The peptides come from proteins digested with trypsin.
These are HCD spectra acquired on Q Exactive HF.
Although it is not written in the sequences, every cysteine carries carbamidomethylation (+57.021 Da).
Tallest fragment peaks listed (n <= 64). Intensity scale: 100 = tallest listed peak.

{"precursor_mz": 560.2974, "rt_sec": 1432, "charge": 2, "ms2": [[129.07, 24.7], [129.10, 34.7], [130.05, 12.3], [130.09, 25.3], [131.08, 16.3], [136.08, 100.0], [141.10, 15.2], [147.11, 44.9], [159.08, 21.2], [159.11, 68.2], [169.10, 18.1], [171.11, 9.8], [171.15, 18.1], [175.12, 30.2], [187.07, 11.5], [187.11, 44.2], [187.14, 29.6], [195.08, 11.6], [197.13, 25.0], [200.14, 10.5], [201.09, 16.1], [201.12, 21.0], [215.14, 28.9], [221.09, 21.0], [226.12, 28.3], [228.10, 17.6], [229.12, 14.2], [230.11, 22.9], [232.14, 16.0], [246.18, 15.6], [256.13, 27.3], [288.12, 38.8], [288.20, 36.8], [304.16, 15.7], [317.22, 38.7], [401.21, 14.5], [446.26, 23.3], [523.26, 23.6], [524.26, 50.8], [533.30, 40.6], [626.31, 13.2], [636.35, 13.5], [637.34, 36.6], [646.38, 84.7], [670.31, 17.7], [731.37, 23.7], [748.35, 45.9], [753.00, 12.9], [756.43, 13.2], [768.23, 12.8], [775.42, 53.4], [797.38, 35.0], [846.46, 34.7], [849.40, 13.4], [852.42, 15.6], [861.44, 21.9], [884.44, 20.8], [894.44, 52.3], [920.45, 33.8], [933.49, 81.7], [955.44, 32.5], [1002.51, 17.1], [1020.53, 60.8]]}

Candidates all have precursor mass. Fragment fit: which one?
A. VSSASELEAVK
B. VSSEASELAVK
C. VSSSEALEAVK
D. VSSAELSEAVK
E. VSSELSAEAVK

D, which is VSSAELSEAVK. The matched b and y ions number 9 for A, 8 for B, 8 for C, 11 for D and 8 for E.

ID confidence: 99%
Peak labels:
147.11 y1
246.18 y2
317.22 y3
446.26 y4
533.30 y5
646.38 y6
775.42 y7
846.46 y8
933.49 y9
1020.53 y10
187.11 b2
129.10 y1-H2O
130.09 y1-NH3
1002.51 y10-H2O
169.10 b2-H2O
256.13 b3-H2O
159.11 a2
288.12 SAE internal
401.21 SAEL internal